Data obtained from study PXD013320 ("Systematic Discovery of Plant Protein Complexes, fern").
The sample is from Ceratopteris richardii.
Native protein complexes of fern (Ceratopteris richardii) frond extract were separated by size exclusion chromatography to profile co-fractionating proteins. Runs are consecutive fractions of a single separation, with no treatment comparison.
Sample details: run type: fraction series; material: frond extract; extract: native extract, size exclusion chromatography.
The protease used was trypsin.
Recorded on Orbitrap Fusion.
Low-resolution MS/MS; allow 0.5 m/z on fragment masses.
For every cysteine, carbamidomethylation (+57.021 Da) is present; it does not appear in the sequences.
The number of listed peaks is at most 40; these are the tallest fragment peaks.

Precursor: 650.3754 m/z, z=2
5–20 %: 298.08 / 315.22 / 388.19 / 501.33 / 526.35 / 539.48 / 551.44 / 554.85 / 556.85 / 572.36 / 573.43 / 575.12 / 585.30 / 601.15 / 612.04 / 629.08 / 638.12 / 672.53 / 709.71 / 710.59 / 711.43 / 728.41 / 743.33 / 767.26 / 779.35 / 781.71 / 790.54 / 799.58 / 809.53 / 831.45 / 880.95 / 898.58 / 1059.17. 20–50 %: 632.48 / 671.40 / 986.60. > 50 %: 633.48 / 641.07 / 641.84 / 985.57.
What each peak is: 298.08 b2-NH3; 315.22 b2; 388.19 y3; 501.33 y4; 572.36 y5; 573.43 y5 isotope; 641.07 precursor-H2O++; 671.40 y6; 672.53 y6 isotope; 728.41 b6; 799.58 b7; 898.58 y8; 985.57 y9; 986.60 y9 isotope
Call: WQSNIVALLQK
Estimated confidence: 0.99
Elemental formula: C60H98N16O16 | Monoisotopic mass: 1298.7347 Da | Precursor mass error: +1.2 ppm | Intensity explained: 43% | Measured neutral mass: 1298.736 Da | Order not shown by the fragments: W1-Q2, N4-I5, L9-K11